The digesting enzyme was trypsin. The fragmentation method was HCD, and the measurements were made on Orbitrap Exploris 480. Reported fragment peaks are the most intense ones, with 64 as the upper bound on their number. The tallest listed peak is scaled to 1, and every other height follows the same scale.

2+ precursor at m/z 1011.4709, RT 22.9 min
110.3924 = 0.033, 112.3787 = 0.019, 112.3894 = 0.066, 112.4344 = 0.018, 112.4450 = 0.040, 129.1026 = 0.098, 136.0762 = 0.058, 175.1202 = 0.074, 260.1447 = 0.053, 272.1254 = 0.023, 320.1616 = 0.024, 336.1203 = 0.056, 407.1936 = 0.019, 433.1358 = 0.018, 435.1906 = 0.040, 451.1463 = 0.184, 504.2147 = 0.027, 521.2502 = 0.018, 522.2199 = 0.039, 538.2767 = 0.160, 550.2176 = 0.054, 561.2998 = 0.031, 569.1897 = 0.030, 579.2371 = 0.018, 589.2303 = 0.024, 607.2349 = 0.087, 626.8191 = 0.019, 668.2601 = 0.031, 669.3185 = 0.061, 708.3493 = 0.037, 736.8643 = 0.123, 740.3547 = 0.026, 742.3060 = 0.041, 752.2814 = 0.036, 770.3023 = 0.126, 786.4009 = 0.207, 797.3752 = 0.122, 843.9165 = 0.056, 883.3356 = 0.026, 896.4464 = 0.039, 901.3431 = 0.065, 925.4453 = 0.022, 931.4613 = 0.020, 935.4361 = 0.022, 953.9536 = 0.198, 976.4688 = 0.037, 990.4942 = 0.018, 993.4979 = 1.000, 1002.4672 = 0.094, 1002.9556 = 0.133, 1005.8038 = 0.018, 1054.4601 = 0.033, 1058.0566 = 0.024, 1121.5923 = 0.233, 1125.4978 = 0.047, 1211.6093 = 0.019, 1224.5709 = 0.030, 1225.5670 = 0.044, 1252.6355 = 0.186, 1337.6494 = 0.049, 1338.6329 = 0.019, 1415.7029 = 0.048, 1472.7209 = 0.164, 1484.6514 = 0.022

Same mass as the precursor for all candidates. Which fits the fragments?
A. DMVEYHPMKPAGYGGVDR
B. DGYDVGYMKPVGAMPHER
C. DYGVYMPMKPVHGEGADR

The peptide is DGYDVGYMKPVGAMPHER (B). The matched b and y ions number 2 for A, 27 for B and 5 for C.

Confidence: very high, 99%
Peaks accounted for: {"y1": 175.1202, "y4": 538.2767, "y5": 669.3185, "y6": 740.3547, "y7": 797.3752, "y8": 896.4464, "y9": 993.4979, "y10": 1121.5923, "y10 2+": 561.2998, "y11": 1252.6355, "y11 2+": 626.8191, "y12": 1415.7029, "y12 2+": 708.3493, "y13": 1472.7209, "y13 2+": 736.8643, "y14 2+": 786.4009, "y15 2+": 843.9165, "y16 2+": 925.4453, "y17 2+": 953.9536, "b3": 336.1203, "b4": 451.1463, "b5": 550.2176, "b6": 607.2349, "b7": 770.3023, "b8": 901.3431, "b11": 1225.5670, "b14": 1484.6514, "y4-NH3": 521.2502, "y9-NH3": 976.4688, "b4-H2O": 433.1358, "b6-H2O": 589.2303, "b8-H2O": 883.3356, "a5": 522.2199, "a7": 742.3060, "parent-H2O 2+": 1002.4672, "parent-NH3 2+": 1002.9556, "int MK": 260.1447, "int DVG": 272.1254, "int VGY": 320.1616, "int GYDV": 435.1906, "imm Y": 136.0762}